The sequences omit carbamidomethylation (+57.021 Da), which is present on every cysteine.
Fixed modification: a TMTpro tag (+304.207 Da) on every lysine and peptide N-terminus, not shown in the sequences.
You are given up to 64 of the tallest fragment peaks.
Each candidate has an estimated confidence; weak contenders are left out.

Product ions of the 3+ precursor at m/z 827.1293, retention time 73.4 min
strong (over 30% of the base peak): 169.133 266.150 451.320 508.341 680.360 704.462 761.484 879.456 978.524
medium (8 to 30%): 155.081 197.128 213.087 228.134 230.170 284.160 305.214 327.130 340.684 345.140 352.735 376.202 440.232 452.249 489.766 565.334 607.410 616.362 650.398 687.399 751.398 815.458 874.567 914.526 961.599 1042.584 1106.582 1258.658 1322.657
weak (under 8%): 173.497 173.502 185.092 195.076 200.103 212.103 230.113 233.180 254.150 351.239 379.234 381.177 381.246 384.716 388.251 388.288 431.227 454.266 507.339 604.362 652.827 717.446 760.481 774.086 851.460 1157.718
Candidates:
* M[Oxidation]LDAQVQTDPVSIGPVGK (confidence 99%)
Elemental formula: C96[13C]14H185N23[15N]4O34S; Theoretical neutral mass: 2478.3649 Da; Bonds covered: 15 of 17; Taxon: Rattus norvegicus; Order not fixed by the main ion series: T8-D9, P10-V11
Peaks accounted for:
155.081 → int(GP)
169.133 → int(PV-28)
185.092 → int(DP-28)
197.128 → int(PV)
200.103 → int(AQ)
212.103 → int(QT-18)
213.087 → int(DP)
228.134 → int(QV)
230.113 → int(QT)
254.150 → int(GPV)
266.150 → int(PVS-18)
284.160 → int(PVS)
305.214 → cleaved tag
327.130 → int(QTD-18)
345.140 → int(QTD)
352.735 → y4^2+
381.246 → y5^2+
451.320 → y1
452.249 → b1
454.266 → int(PVSIG)
508.341 → y2
565.334 → b2
607.410 → y3
616.362 → b3-64
680.360 → b3
687.399 → y11^2+
704.462 → y4
751.398 → b4
761.484 → y5
815.458 → b5-64
851.460 → a5
874.567 → y6
879.456 → b5
914.526 → b6-64
961.599 → y7
978.524 → b6
1042.584 → b7-64
1106.582 → b7
1157.718 → y9
1258.658 → b9-64
1322.657 → b9

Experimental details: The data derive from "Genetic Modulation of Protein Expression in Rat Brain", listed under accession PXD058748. The sample under study is from Rattus norvegicus. Sample conditions: material: whole brain. Peptides were produced with trypsin as the protease. Measured on Orbitrap Fusion (HCD).